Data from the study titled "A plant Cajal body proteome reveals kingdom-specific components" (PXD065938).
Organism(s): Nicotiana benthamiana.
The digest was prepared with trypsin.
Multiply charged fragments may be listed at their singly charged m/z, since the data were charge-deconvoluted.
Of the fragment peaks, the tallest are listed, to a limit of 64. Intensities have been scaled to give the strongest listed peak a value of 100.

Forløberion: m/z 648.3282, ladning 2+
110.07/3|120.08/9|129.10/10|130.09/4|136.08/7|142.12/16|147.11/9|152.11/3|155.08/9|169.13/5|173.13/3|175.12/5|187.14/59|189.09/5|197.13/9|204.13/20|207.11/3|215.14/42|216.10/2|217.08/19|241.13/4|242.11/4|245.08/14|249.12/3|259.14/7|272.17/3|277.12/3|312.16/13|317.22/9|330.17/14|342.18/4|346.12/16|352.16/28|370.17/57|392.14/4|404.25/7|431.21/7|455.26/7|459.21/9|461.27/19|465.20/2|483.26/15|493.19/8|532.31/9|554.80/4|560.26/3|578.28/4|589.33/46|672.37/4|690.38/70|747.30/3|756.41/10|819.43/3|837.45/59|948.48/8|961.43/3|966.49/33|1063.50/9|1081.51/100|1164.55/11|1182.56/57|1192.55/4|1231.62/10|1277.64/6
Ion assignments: y1 (147.11); y2 (204.13); y3 (317.22); y4 (404.25); y5 (461.27); y6 (532.31); y7 (589.33); y8 (690.38); y9 (837.45); y10 (966.49); y11 (1081.51); y12 (1182.56); b2 (215.14); b3 (330.17); b4 (459.21); y1-H2O (129.10); y1-NH3 (130.09); y8-H2O (672.37); y9-H2O (819.43); y10-H2O (948.48); y11-H2O (1063.50); y12-H2O (1164.55); b2-H2O (197.13); b3-H2O (312.16); a2 (187.14); a4 (431.21); TD-CO internal (189.09); AGS internal (216.10); TD internal (217.08); DE internal (245.08); FT internal (249.12); EF internal (277.12); TDE internal (346.12); DEF internal (392.14); TDEF internal (493.19); immonium F (120.08)
Assignment: ITDEFTGAGSIGK (confidence 0.99)
Modified residues: none; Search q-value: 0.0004; Precursor neutral mass: 1294.642 Da; Residues the ladder does not order: none